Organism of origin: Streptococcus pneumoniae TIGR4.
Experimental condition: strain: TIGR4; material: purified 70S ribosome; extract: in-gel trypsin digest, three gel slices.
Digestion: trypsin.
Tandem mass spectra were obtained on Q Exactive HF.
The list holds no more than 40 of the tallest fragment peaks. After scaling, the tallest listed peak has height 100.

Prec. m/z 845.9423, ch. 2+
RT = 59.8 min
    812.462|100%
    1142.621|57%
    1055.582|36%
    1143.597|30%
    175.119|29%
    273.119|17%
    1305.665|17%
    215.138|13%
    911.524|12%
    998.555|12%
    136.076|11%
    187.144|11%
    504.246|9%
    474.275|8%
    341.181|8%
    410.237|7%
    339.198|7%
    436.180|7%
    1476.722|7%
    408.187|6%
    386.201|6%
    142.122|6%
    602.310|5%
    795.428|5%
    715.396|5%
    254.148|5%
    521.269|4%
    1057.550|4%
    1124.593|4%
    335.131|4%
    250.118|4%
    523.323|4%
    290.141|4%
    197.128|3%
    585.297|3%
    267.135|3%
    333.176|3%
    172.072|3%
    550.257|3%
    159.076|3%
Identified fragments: 136.076 -> imm(Y), 159.076 -> int TG, 172.072 -> int GN, 175.119 -> y1, 187.144 -> a2, 197.128 -> b2-18, 215.138 -> b2, 254.148 -> b3-18, 273.119 -> y2-17, 290.141 -> y2, 335.131 -> int GNY, 339.198 -> int PLQ, 341.181 -> int GSVP, 386.201 -> b4, 410.237 -> int PLQA, 436.180 -> int TGNY, 474.275 -> y4, 523.323 -> int PLQAI, 585.297 -> y5-17, 602.310 -> y5, 715.396 -> y6, 795.428 -> y7-17, 812.462 -> y7, 911.524 -> y8, 998.555 -> y9, 1055.582 -> y10, 1124.593 -> y11-18, 1142.621 -> y11, 1305.665 -> y12, 1476.722 -> y14
ID: ITGNYSGSVPLQAIDR
Reliability: 0.99
Calculated mass: 1689.8686 Da; Share of listed intensity explained: 85%; Backbone bonds with an ion: 12 of 15; Measured neutral mass: 1689.870 Da